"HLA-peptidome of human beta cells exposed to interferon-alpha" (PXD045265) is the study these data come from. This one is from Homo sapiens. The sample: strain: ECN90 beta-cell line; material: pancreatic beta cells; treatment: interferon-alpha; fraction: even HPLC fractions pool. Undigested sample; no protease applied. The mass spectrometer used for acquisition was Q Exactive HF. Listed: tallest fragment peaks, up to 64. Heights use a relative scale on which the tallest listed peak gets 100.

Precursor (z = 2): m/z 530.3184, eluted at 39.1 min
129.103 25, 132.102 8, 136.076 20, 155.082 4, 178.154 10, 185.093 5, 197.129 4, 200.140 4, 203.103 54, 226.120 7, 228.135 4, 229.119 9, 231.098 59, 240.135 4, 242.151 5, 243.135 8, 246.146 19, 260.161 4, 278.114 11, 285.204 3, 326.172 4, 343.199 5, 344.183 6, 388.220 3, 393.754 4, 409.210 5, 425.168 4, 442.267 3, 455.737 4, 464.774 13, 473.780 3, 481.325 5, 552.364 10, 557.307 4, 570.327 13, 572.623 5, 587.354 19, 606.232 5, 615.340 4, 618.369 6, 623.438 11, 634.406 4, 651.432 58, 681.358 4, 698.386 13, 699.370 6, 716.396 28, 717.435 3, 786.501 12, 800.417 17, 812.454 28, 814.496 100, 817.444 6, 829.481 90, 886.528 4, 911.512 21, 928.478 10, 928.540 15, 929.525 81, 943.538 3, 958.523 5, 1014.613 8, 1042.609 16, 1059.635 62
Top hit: KRPVAVYNL [secure, 99%]
Error: -1.3 ppm
Share of listed intensity explained: 38%
Backbone bonds with an ion: 6 of 8
Source protein: Rho GTPase-activating protein 10 (ARHGAP10, A1A4S6)
Precursor neutral mass: 1058.622 Da
Residues whose order the peaks leave open: K1-R2, P3-V4
Assignments: y1 (132.10), immonium Y (136.08), y2-H2O (228.14), y2-NH3 (229.12), y2 (246.15), b2 (285.20), y3 (409.21), b8++ (464.77), b4 (481.33), b5 (552.36), a6 (623.44), b6-NH3 (634.41), b6 (651.43), a7 (786.50), b7 (814.50), b8-NH3 (911.51), b8 (928.54), parent (1059.64)